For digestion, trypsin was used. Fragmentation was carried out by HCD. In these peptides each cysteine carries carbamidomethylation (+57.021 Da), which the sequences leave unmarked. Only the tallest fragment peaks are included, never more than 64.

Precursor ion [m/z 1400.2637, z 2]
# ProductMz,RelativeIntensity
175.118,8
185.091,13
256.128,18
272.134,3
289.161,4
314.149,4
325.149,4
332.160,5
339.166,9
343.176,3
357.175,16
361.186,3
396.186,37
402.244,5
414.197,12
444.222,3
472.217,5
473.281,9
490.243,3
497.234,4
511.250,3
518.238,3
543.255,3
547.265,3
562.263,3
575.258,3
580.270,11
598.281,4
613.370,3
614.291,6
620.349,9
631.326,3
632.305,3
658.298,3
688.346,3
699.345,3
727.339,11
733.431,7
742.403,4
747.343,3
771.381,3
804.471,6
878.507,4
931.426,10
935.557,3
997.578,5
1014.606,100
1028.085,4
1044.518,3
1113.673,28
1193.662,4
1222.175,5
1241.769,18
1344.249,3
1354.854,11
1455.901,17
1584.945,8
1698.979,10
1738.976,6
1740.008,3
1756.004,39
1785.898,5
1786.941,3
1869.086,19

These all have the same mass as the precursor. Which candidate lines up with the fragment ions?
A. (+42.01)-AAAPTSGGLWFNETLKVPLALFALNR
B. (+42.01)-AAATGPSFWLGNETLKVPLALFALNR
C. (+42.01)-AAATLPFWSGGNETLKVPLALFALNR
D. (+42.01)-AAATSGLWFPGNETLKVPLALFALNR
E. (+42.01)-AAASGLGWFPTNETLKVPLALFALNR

The peptide is (+42.01)-AAATGPSFWLGNETLKVPLALFALNR (B).

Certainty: 0.99
Peak annotations: 1014.606 = y9, 1756.004 = y16, 396.186 = b5-H2O, 1113.673 = y10, 1869.086 = y17, 256.128 = b3, 1241.769 = y11, 1455.901 = y13, 357.175 = b4, 185.091 = b2, 414.197 = b5, 727.339 = b8-H2O, 580.270 = b7-H2O, 1354.854 = y12, 1698.979 = y15, 931.426 = b9, 473.281 = y4, 620.349 = y5, 339.166 = b4-H2O, 175.118 = y1, 1584.945 = y14, 733.431 = y6, 804.471 = y7, 1738.976 = y16-NH3, 1222.175 = y22++, 402.244 = y3, 1785.898 = b17, 332.160 = int. PSF, 997.578 = y9-NH3, 314.149 = int. PSF-H2O, 289.161 = y2, 1028.085 = y18++, 1193.662 = y21++, 878.507 = y16++, 598.281 = b7, 631.326 = int. PSFWL, 1044.518 = b10, 511.250 = b6, 688.346 = int. PSFWLG, 518.238 = int. PSFW, 613.370 = int. PLALFA, 272.134 = y2-NH3